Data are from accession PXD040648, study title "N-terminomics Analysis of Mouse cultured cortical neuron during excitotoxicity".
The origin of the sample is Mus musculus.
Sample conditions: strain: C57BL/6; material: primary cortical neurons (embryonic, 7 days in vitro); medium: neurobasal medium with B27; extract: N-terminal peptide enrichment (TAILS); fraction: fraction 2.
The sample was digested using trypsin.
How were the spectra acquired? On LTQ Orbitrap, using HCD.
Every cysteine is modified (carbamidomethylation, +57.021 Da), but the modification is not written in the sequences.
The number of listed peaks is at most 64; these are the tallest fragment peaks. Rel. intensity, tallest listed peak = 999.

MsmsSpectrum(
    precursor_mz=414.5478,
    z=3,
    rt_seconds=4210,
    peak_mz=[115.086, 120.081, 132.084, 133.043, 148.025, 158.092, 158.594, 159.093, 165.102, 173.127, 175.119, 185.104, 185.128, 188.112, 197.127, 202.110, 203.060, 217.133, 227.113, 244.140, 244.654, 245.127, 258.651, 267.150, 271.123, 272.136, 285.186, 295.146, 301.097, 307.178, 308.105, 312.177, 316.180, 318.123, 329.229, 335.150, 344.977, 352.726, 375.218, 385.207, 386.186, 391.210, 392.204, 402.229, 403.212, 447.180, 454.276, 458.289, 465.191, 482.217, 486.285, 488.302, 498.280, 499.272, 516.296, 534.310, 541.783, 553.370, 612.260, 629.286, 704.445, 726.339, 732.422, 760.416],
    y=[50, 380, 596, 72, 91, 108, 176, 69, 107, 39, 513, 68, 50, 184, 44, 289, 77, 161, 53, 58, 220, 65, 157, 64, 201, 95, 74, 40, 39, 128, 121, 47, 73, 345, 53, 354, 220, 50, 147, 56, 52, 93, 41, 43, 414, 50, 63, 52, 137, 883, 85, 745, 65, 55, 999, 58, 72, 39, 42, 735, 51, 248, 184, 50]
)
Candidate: [+28.0313]-MRSLPFFCR
Match confidence: fairly high
Modified residues: dimethylation on the N-terminus; Precursor error: +0.5 ppm; Matched intensity: 78%; Backbone bonds with an ion: 8 of 8; Protein match: Riboflavin kinase (Rfk, Q8CFV9); Residues: 1-9
Labelled peaks: immonium F at 120.081, a1 at 132.084, immonium C(cam) at 133.043, y1-NH3 at 158.092, b2++ at 158.594, y1 at 175.119, b3++ at 202.110, int(PF-CO) at 217.133, int(RS) at 244.140, int(PF) at 245.127, b4++ at 258.651, int(FF-CO) at 267.150, int(FF) at 295.146, b5++ at 307.178, int(FC) at 308.105, b2 at 316.180, y2-NH3 at 318.123, y2 at 335.150, a3 at 375.218, b3-NH3 at 386.186, b3 at 403.212, int(RSLP) at 454.276, y3-NH3 at 465.191, y3 at 482.217, a4 at 488.302, b4-NH3 at 499.272, b4 at 516.296, y8++ at 541.783, y4-NH3 at 612.260, y4 at 629.286, y5 at 726.339, a6 at 732.422, b6 at 760.416